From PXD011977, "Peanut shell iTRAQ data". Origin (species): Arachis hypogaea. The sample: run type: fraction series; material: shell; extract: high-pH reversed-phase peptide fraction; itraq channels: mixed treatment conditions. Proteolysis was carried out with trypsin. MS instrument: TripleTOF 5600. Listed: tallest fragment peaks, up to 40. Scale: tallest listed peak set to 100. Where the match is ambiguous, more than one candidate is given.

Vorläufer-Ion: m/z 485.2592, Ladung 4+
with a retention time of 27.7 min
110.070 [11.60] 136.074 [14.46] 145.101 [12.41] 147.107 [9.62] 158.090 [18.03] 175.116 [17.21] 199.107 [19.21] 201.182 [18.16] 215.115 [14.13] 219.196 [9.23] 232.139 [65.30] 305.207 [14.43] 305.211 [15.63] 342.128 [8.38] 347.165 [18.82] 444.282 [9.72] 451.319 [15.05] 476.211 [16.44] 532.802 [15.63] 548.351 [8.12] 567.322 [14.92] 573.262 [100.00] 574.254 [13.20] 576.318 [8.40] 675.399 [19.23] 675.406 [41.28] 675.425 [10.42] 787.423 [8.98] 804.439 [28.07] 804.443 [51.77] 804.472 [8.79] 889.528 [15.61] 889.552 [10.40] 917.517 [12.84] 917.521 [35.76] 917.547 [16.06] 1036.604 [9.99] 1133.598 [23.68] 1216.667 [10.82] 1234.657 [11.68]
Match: (itraq8)-RVDELFSTIPEDGR
Est. probability: 99%
Theoretical neutral mass: 1937.0161 Da; Precursor mass error: -4.3 ppm; Intensity explained: 57%; Cleavages seen: 10 of 13; Protein: NAD(P)-binding domain-containing protein (Ahy_B03g068348, A0A445A9P7); Residues: 340-353; Neutral mass: 1937.008 Da
Ion assignments: y1 = 175.12; y2 = 232.14; y3 = 347.17; y4 = 476.21; y5 = 573.26; b3 = 675.41; b4 = 804.44; b5 = 917.55; b6++ = 532.80; b7++ = 576.32; y1-NH3 = 158.09; y2-NH3 = 215.12; b4-NH3 = 787.42; b7-H2O++ = 567.32; b8-H2O = 1234.66; internal-PED = 342.13; cleaved tag = 305.21